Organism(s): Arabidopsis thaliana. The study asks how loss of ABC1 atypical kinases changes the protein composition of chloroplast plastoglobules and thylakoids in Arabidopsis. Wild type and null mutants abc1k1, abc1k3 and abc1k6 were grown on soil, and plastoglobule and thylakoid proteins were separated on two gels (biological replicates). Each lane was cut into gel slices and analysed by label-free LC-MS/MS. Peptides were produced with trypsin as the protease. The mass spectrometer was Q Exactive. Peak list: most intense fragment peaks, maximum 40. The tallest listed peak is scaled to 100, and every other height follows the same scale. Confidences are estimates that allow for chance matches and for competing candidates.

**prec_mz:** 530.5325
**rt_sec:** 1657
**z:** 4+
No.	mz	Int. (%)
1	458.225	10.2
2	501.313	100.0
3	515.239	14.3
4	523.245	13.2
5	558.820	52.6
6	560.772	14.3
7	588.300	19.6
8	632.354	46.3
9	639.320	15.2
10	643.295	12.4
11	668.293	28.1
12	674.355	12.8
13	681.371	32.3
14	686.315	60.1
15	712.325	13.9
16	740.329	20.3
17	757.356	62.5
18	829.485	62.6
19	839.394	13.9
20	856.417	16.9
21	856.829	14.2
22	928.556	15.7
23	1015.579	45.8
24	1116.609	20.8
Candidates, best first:
- KEEAGNGAVFTSVTQVPEKK (near certain, 99%)
Mods: none
Chemical formula: C92H151N25O32
Theoretical neutral mass: 2118.0957 Da
Intensity explained: 79%
Bond coverage: 10 of 19
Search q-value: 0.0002
Observed mass: 2118.101 Da
Peak identities:
  501.313 y4
  829.485 y7
  928.556 y8
  1015.579 y9
  1116.609 y10
  558.820 y10++
  632.354 y11++
  458.225 b4
  515.239 b5
  686.315 b7
  757.356 b8
  856.417 b9
  668.293 b7-H2O
  740.329 b8-NH3
  839.394 b9-NH3